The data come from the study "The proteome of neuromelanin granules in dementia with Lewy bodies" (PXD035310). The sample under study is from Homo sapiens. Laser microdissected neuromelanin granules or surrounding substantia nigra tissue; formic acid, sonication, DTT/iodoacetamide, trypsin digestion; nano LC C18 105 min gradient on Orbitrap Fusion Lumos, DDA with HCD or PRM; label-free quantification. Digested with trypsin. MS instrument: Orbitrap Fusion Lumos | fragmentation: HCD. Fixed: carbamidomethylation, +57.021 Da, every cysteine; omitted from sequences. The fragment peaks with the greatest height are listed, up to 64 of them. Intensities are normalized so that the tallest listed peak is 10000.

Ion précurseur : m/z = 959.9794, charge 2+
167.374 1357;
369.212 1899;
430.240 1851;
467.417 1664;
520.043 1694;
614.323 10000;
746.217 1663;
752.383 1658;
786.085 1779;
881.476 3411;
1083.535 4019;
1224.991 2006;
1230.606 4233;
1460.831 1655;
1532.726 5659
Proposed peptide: ISSVSSQFSDGPIPSPSAR - very likely
Modifications: none; Mass error: +0.5 ppm; Explained intensity: 70%; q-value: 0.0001; From protein: Receptor-type tyrosine-protein phosphatase N2 (PTPRN2, Q92932); Taxon: Homo sapiens; Order not shown by the fragments: I1-V4, S5-Q7, S9-D10, G11-I13, P14-S15, P16-R19
Ions assigned: 614.323 [y6], 1532.726 [y15], 1230.606 [y12], 1083.535 [y11], 881.476 [y9], 369.212 [b4-H2O], 430.240 [y4]